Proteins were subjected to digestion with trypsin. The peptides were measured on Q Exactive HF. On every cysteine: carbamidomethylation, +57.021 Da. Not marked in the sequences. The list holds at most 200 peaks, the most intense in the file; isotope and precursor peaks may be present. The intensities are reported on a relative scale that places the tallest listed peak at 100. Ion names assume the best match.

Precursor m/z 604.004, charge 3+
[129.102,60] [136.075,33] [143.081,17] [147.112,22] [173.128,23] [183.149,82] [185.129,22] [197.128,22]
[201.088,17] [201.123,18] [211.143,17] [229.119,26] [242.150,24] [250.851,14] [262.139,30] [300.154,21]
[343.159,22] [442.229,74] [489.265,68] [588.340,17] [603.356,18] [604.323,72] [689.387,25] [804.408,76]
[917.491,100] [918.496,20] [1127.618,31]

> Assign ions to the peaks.
147.112,y1+
262.139,y2+
489.265,y5+
588.340,y6+
689.387,y7+
804.408,y8+
917.491,y9+
1127.618,y11+
143.081,b2+
242.150,b3+
442.229,b5+
129.102,y1-H2O+
173.128,int TV-CO
183.149,int PI-CO
185.129,int AL
201.088,int EA
201.123,int TV
211.143,int PI
229.119,int VE
300.154,int AVE
343.159,int GGID
918.496,y9+ 13C

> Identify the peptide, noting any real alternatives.
AAVEALQPIIDTVGGIDK
Confidence: high, 99%

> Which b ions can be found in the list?
b2, b3 and b5.

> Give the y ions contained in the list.
y1, y2, y5, y6, y7, y8, y9 and y11.